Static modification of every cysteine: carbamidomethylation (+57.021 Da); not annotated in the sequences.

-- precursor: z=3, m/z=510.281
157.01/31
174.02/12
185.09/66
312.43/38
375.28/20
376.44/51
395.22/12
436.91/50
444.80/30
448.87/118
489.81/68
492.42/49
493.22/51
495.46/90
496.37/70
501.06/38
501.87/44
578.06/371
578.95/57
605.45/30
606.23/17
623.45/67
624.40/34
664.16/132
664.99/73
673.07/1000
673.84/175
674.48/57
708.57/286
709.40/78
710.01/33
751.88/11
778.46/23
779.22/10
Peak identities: 623.45 y6; 312.43 y6^2; 376.44 y7^2 +K; 578.06 y10^2 +FQQ; 673.07 y11^2 +W[Trp->Kynurenin]; 448.87 y11^3; 708.57 y12^2 +A; 185.09 b2 +LA; 375.28 b3 +W[Trp->Kynurenin]; 778.46 b6 +FQQ; 495.46 y9-18^2; 664.16 y11-18^2 or y11-17^2; 624.40 y6 iso1
Best match: LAW[Trp->Kynurenin]FQQKPGQPPK, probable, 90%
Modifications: oxidation to kynurenine on W3; Explained intensity: 70%; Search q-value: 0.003

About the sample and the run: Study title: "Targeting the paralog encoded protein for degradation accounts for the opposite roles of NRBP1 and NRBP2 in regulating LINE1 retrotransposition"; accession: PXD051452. The sample comes from Homo sapiens. Proteins were digested with trypsin. Fragment tolerance: 0.5 m/z.